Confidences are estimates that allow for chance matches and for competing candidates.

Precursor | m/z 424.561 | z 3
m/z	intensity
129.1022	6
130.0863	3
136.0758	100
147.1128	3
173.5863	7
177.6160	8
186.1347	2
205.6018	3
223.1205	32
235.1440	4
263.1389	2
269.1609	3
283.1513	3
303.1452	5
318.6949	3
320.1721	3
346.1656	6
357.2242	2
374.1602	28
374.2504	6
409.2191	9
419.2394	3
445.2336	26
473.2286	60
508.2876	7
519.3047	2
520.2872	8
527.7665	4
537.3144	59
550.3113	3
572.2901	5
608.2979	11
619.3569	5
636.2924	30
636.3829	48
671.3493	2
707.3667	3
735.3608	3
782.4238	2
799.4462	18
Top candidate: [Carbamidomethyl]-RC[Carbamidomethyl]VYVYRAK
Confidence: probable, 85%
Could also be: none of these, unlikely, 15%
Chemical formula: C56H90N18O14S
Calculated mass: 1270.6605 Da
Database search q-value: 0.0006
Taxon: Trichoplusia ni
Peak annotations: imm. Y 136.0758, b3 473.2286, y4 537.3144, y5 636.3829, b4 636.2924, b2 374.1602, a3 445.2336, y6 799.4462, a4 608.2979, y4-NH3 520.2872, a2 346.1656, y3 374.2504, y1-H2O 129.1022, y5-NH3 619.3569, int. VY-CO 235.1440, b7 2+ 527.7665, b5 735.3608, y1-NH3 130.0863, y5 2+ 318.6949, y1 147.1128, y4 2+ 269.1609, a5 707.3667, int. YR 320.1721, int. VYR 419.2394, y4-H2O 519.3047, a1 186.1347, int. VY 263.1389, y3-NH3 357.2242, y6-NH3 782.4238

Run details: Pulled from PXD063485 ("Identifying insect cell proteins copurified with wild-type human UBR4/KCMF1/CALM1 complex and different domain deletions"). Source organism: Trichoplusia ni. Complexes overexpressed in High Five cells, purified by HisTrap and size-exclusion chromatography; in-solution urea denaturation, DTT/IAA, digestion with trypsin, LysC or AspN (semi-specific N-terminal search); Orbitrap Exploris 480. Sample conditions: strain: High Five cells; material: purified recombinant human UBR4/KCMF1/CALM1 complex with copurified insect proteins; extract: HisTrap affinity and size-exclusion purification. For digestion, trypsin was used. Instrument: Orbitrap Exploris 480, HCD.